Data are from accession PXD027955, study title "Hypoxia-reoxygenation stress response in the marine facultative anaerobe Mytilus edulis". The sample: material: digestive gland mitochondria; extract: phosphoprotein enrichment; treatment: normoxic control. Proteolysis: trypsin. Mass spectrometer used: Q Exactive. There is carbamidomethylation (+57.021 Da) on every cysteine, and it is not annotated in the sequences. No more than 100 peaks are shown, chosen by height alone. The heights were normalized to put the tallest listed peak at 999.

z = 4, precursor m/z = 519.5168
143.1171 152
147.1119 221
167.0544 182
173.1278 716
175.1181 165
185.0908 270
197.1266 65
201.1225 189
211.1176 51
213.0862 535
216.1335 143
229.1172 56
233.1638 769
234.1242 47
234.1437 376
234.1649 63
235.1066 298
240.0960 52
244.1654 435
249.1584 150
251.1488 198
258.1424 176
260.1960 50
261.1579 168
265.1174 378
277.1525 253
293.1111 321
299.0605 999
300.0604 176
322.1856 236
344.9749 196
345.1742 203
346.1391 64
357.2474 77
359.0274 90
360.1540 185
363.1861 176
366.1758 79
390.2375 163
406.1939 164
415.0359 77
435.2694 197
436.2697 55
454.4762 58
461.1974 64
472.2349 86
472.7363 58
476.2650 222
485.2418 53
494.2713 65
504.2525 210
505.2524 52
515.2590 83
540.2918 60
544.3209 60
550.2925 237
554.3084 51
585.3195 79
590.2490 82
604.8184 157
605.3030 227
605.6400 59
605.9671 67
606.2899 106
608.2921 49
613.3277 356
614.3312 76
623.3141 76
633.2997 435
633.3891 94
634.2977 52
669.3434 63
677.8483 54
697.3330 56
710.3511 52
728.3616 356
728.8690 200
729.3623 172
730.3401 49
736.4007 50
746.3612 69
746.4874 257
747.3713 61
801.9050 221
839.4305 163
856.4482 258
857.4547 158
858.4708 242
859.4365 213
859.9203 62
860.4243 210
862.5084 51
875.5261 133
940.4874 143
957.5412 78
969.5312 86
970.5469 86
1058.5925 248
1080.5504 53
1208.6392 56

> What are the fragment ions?
147.1119 y1; 234.1437 y2; 363.1861 y3; 476.2650 y4; 613.3277 y5; 856.4482 y7; 969.5312 y8; 677.8483 y11^2+; 801.9050 y13^2+; 454.4762 y15^4+; 261.1579 b2; 216.1335 y2-H2O; 345.1742 y3-H2O; 540.2918 y9-H2O^2+; 604.8184 y10-NH3^2+; 233.1638 a2; 515.2590 p-NH3^4+; 360.1540 internal FPD; 366.1758 internal DHL; 461.1974 internal PDFT; 494.2713 internal LKDH; 234.1649 a2 M+1; 614.3312 y5 M+1; 857.4547 y7 M+1

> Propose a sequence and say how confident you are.
#1 IFPDFTEQQLKDHLESK (prob. 0.99)